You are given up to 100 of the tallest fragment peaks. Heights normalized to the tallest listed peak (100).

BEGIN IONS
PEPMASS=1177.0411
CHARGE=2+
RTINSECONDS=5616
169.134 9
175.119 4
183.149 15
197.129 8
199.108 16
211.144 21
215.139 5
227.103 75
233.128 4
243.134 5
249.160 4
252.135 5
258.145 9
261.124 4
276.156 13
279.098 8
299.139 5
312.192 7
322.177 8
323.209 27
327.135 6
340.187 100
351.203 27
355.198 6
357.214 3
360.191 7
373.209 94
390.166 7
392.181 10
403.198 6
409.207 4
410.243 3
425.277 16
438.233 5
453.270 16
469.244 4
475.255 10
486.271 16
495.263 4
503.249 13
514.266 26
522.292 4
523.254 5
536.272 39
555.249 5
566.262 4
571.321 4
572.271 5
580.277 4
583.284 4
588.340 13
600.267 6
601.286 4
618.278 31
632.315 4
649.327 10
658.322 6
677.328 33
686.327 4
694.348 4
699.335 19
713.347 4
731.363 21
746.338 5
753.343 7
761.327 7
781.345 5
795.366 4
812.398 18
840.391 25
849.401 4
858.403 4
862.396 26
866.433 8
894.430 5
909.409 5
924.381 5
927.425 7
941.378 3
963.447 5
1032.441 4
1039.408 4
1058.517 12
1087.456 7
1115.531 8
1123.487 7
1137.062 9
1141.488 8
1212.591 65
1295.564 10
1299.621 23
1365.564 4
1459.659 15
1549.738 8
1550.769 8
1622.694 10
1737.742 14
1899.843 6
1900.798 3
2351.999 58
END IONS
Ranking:
1) LPELYDYC[+57.0215]SPGPVYYYPEK | near certain, 99%
PTMs: carbamidomethylation on C8
Molecular formula: C112H153N21O33S
Explained intensity: 70%
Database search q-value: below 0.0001
Source protein: Outer dense fiber protein 3 (g.8452, A0A1B6FKW1)
Location: 73-91
Neutral mass: 2352.068 Da
Order not fixed by the main ion series: L1-P2, P12-V13, E18-K19
Peak annotations: b3 = 340.187; y3 = 373.209; int(PE) = 227.103; y10 = 1212.591; y4 = 536.272; int(PGPVYY) = 677.328; int(PELYD) = 618.278; int(PGPV) = 351.203; int(PGPVY) = 514.266; y6 = 862.396; y11 = 1299.621; b6 = 731.363; b2 = 211.144; y5 = 699.335; int(PE-CO) = 199.108; a4 = 425.277; b4 = 453.270; a2 = 183.149; y12 = 1459.659; y14 = 1737.742; int(PELY) = 503.249; y2 = 276.156; y8 = 1058.517; int(LYD) = 392.181; b11 = 1295.564; y2-H2O = 258.145; int(PV-CO) = 169.134; b3-H2O = 322.177; b9 = 1141.488; int(PV) = 197.129; int(YD) = 279.098; y9 = 1115.531; a7 = 866.433; b9-H2O = 1123.487; int(PVY) = 360.191; int(YPE) = 390.166; a3 = 312.192; y3-H2O = 355.198; int(YY) = 327.135; int(EL) = 243.134; b7 = 894.430; int(YY-CO) = 299.139; int(PVYY) = 523.254; int(PELYDY) = 781.345; int(PGP) = 252.135; int(LYDY) = 555.249; int(EL-CO) = 215.139; b6-H2O = 713.347; int(YP-CO) = 233.128; int(YP) = 261.124; y15 = 1900.798

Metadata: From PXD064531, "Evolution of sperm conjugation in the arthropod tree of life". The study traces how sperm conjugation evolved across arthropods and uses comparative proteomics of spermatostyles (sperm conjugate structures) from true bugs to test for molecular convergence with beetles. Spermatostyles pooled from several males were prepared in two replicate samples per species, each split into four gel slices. Sample conditions: organism: Cuerna striata; material: spermatostyles (pooled from several males); extract: SDS-PAGE gel slice, in-gel tryptic digest; fraction: gel slice 4. The digest was prepared with trypsin. Source instrument: Orbitrap Fusion Lumos.